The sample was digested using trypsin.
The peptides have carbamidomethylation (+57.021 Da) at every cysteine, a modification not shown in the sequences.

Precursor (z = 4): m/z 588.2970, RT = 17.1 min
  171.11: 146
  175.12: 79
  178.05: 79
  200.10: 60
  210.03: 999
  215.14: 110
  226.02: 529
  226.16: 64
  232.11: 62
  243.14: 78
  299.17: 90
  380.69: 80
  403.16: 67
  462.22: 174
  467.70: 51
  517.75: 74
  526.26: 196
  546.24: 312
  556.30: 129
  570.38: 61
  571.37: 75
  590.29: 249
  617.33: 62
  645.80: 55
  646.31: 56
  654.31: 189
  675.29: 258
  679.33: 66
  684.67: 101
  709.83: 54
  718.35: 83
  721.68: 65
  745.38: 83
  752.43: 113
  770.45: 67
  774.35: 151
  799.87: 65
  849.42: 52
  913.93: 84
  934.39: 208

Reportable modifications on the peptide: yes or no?
No reportable modification.

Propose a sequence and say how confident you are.
VAQPKEVYQQQQYGSGGRGNR - 0.99

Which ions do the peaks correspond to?
ion	m/z
y1	175.12
y8++	380.69
y9++	462.22
y10++	526.26
y11++	590.29
y12++	654.31
y13++	718.35
y14++	799.87
y15++	849.42
y16++	913.93
y18+++	684.67
b2	171.11
b3	299.17
b7	752.43
y4-NH3++	243.14
y10-NH3++	517.75
y12-NH3++	645.80
y13-NH3++	709.83
PKEVY internal	617.33
PKEVYQ internal	745.38
y12-NH3++ 13C	646.31

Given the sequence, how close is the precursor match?
The calculated m/z comes out at 588.2966, for an error of +0.6 ppm.

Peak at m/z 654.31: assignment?
mz=654.31; ion=y12++; description=the last 12 residues (QQQYGSGGRGNR), charge 2+